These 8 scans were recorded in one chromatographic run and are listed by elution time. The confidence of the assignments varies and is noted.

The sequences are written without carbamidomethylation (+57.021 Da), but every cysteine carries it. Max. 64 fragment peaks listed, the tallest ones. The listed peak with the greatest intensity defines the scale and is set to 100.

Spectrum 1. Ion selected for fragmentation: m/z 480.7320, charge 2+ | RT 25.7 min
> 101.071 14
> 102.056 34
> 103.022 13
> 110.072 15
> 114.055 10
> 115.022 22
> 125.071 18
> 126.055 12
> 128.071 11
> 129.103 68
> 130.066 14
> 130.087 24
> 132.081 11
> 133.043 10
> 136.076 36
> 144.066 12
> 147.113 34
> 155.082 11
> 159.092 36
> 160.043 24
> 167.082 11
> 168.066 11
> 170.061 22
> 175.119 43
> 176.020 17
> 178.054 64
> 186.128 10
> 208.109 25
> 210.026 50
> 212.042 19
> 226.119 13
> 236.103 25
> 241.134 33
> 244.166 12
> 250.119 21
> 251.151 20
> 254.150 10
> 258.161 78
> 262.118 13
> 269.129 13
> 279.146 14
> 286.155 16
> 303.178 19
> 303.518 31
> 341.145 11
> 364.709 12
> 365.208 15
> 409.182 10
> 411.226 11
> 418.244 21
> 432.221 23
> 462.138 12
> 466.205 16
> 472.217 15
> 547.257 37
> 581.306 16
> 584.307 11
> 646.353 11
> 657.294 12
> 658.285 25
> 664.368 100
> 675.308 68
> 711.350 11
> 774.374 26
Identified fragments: y(1) 175.119, y(2) 303.178, y(3) 432.221, y(5) 675.308, y(6) 774.374, b(2) 286.155, b(5) 658.285, y(5)-18 657.294, a(2) 258.161, prec-17^2 472.217, imm. Q 101.071, imm. E 102.056, imm. W 159.092
Best match: WVQDEQR
Estimated confidence: secure
Next best: nothing close
Mods: none; Calculated monoisotopic mass: 959.4461 Da

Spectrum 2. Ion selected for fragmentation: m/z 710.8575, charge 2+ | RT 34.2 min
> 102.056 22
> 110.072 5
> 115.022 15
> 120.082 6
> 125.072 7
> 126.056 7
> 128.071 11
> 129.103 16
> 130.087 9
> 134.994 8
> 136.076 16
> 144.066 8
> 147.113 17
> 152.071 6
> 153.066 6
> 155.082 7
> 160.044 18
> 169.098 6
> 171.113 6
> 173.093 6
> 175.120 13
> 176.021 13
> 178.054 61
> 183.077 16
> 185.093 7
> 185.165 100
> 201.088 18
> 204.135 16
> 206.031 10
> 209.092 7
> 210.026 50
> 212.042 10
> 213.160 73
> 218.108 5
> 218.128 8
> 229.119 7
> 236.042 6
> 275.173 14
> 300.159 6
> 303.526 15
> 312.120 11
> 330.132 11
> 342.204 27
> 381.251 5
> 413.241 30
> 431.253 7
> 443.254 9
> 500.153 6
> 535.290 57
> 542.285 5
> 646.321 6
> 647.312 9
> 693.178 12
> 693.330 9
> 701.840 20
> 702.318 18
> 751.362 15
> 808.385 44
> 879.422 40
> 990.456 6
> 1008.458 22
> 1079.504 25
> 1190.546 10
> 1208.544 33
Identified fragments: y(1) 147.113, y(2) 204.135, y(3) 275.173, y(5) 535.290, y(7) 751.362, y(8) 808.385, y(9) 879.422, y(10) 1008.458, y(11) 1079.504, y(12) 1208.544, b(2) 213.160, b(3) 342.204, b(4) 413.241, b(5) 542.285, y(1)-18 129.103, y(1)-17 130.087, y(6)-18 646.321, y(6)-17 647.312, y(10)-18 990.456, y(12)-18 1190.546, a(2) 185.165, prec-18^2 701.840, int. EA-28 173.093, int. EA-18 183.077, int. EA 201.088, int. VE 229.119, int. VEA 300.159, int. EAE-18 312.120, int. EAE 330.132, imm. E 102.056, imm. Y 136.076
Best match: LVEAEAGSEPYAGK
Estimated confidence: secure
Next best: nothing close
Mods: none; Calculated monoisotopic mass: 1419.6882 Da

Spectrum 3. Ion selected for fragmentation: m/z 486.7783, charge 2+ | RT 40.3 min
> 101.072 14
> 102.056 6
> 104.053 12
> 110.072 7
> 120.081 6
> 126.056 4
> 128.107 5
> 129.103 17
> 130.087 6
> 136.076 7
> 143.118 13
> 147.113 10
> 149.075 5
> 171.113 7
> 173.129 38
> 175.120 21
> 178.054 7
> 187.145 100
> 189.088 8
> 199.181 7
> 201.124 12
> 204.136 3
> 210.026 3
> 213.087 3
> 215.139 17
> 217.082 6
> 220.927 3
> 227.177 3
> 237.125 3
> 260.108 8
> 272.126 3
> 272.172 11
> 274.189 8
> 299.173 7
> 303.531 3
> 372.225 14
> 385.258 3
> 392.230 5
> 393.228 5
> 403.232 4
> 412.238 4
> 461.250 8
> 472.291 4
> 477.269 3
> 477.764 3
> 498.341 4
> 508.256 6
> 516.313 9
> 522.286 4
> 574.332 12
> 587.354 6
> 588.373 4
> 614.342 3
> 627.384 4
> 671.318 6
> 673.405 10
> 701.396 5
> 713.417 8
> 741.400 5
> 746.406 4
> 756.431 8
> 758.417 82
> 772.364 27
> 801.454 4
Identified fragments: y(1) 175.120, y(2) 274.189, y(3) 403.232, y(4) 516.313, y(5) 587.354, y(6) 701.396, y(7) 758.417, b(2) 215.139, a(2) 187.145, int. NAL 299.173, imm. E 102.056
Best match: TIGNALEVR
Estimated confidence: secure
Next best: nothing close
Mods: none; Calculated monoisotopic mass: 971.5400 Da

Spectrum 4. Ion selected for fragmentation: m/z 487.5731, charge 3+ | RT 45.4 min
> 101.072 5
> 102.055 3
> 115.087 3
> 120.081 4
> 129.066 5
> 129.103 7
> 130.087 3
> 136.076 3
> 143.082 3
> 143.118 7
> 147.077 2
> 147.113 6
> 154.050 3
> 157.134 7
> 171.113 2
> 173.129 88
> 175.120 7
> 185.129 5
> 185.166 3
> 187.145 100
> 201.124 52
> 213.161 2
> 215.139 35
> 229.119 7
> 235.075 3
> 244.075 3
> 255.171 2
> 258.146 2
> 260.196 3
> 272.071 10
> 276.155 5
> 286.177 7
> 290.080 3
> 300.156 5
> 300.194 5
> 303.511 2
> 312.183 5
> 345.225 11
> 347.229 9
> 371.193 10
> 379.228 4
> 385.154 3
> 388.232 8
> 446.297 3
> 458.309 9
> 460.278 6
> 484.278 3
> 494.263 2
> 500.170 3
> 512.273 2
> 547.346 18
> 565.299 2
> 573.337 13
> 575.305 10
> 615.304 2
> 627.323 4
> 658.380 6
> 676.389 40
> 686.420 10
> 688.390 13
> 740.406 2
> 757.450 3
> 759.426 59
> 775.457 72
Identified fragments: y(1) 175.120, y(5) 627.323, y(6) 740.406, b(2) 235.075
Best match: SM(ox)VNLCLSLDHR
Estimated confidence: favoured
Next best: nothing close
Probable co-eluting peptide: TLAIDAIEK, 2+, precursor 487.28. Ions: y(1) 147.113, b(2) 215.139, y(2) 276.155, b(3) 286.177, y(4) 460.278, y(5) 575.305, y(6) 688.390, y(7) 759.426

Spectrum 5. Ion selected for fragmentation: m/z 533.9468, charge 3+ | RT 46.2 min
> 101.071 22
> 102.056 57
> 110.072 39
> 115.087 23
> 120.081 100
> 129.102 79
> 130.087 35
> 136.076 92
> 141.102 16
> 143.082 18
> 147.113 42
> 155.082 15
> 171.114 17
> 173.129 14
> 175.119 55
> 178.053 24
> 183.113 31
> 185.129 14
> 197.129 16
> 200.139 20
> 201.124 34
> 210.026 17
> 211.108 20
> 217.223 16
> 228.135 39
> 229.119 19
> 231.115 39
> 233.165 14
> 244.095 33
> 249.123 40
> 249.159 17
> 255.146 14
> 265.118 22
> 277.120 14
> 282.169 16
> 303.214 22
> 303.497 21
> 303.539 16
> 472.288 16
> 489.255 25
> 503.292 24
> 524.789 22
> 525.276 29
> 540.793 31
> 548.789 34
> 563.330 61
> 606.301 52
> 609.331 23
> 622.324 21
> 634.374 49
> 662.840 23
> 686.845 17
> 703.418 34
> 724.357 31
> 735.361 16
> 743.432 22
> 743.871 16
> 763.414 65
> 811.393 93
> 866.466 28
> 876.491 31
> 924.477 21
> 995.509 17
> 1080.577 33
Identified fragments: y(1) 147.113, y(2) 303.214, y(4) 563.330, y(4)^2 282.169, y(5) 634.374, y(6) 763.414, y(7) 876.491, y(9) 1080.577, y(9)^2 540.793, y(10)^2 622.324, y(11)^2 686.845, y(12)^2 743.871, b(2) 228.135, y(1)-18 129.102, y(1)-17 130.087, y(12)-17^2 735.361, b(2)-17 211.108, a(2) 200.139, imm. E 102.056, imm. F 120.081, imm. Y 136.076
Best match: INEYGFIEAPYRK
Estimated confidence: secure
Next best: nothing close
Mods: none; Calculated monoisotopic mass: 1598.8093 Da

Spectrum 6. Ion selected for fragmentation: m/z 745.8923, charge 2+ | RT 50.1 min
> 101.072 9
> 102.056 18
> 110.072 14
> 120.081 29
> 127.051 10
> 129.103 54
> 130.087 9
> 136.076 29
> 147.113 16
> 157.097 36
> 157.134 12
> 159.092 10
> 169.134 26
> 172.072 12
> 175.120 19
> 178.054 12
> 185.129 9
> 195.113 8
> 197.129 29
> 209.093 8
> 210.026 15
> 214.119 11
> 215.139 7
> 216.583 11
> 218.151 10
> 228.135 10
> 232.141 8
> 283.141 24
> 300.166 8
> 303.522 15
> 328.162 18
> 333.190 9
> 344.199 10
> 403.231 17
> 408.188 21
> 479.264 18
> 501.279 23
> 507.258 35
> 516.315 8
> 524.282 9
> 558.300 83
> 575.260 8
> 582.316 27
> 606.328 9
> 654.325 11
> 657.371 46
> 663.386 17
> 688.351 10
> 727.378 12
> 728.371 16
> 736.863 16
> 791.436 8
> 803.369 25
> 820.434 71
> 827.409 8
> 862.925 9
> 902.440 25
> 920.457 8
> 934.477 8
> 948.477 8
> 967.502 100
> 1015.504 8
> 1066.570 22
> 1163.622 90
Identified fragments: y(1) 175.120, y(2) 232.141, y(3) 333.190, y(5) 501.279, y(6) 558.300, y(7) 657.371, y(8) 820.434, y(9) 967.502, y(10) 1066.570, y(11) 1163.622, y(11)^2 582.316, b(2) 157.097, b(3) 214.119, b(4) 328.162, b(6) 524.282, b(5)-17 408.188, b(6)-17 507.258, b(7)-17 654.325, a(2) 129.103, a(4) 300.166, int. PV-28 169.134, int. GN 172.072, int. PV 197.129, int. PVF 344.199, int. PVFYV 606.328, imm. F 120.081, imm. Y 136.076
Best match: GVGNPVFYVGPATGR
Estimated confidence: secure
Next best: nothing close
Mods: none; Calculated monoisotopic mass: 1489.7678 Da

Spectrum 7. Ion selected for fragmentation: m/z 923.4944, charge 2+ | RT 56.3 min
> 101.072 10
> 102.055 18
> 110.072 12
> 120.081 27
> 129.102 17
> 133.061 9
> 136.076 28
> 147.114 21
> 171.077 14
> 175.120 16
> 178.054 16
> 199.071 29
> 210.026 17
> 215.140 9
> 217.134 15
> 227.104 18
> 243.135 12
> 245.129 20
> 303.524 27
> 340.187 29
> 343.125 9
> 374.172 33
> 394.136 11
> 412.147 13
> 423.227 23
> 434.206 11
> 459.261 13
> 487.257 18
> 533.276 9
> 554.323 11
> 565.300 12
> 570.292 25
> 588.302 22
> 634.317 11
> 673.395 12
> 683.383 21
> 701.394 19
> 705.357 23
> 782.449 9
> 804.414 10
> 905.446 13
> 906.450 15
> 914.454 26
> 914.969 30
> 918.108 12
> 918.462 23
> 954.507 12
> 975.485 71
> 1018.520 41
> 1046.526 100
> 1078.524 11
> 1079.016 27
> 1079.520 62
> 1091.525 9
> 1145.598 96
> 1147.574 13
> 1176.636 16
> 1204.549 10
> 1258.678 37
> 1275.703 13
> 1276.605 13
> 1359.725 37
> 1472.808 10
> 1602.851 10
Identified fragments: y(1) 175.120, y(5) 533.276, y(6) 634.317, y(7) 705.357, y(8) 804.414, y(9) 918.462, y(10) 975.485, y(11) 1046.526, y(12) 1145.598, y(13) 1258.678, y(14) 1359.725, y(15) 1472.808, b(2) 245.129, b(3) 374.172, b(4) 487.257, b(5) 588.302, b(6) 701.394, b(5)-18 570.292, b(6)-18 683.383, b(7)-18 782.449, a(2) 217.134, a(4) 459.261, a(6) 673.395, prec-17^2 914.969, int. LT 215.140, int. PE 227.104, int. EL 243.135, int. PEL 340.187, int. PELTI 554.323, imm. E 102.055, imm. F 120.081
Best match: FPELTIVAGNVATGEATR
Estimated confidence: secure
Next best: nothing close
Mods: none; Calculated monoisotopic mass: 1844.9632 Da

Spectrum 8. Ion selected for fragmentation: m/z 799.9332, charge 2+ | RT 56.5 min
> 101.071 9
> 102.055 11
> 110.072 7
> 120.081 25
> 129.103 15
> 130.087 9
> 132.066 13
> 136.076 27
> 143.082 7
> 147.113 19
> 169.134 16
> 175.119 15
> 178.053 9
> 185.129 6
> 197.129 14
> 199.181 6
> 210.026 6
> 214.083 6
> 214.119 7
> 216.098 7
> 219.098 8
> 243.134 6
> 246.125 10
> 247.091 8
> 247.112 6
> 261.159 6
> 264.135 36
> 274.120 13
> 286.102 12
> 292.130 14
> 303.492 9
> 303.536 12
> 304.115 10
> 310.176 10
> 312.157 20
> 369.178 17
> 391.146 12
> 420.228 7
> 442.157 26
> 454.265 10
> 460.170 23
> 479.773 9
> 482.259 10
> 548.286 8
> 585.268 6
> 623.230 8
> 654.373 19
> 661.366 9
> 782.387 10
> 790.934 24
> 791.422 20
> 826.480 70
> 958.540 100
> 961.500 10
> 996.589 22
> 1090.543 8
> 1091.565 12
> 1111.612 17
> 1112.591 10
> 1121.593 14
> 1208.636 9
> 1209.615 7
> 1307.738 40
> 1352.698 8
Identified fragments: y(1) 175.119, y(8) 826.480, y(10) 996.589, y(11) 1111.612, y(13) 1307.738, y(13)^2 654.373, b(2) 292.130, b(2)-18 274.120, b(5)-18 585.268, a(1) 101.071, a(2) 264.135, prec-18^2 790.934, prec-17^2 791.422, int. PVD 312.157, int. PVDG 369.178, int. PVDGL 482.259, imm. E 102.055, imm. Y 136.076
Best match: QYPVDGLPEIALAGR
Estimated confidence: probable
Next best: nothing close
Mods: none; Calculated monoisotopic mass: 1597.8464 Da

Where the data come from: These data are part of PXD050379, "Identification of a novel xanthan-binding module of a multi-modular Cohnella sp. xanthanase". Origin (species): Cohnella sp. A xanthan-degrading Cohnella sp. isolate from spoiled food thickener was grown on LB, glucose mineral medium or xanthan mineral medium. Culture supernatant secretomes (three biological replicates per medium) were compared by label-free proteomics to find xanthan-induced enzymes, leading to the xanthanase CspXan9 and its novel CBM66 xanthan-binding module. Sample conditions: strain: 56 VKM B-36720; genome: JAZDQE000000000; material: culture supernatant (secretome); extract: in-gel tryptic digest. Enzyme used for proteolysis: trypsin. Note that the data were acquired on Q Exactive HF with HCD fragmentation.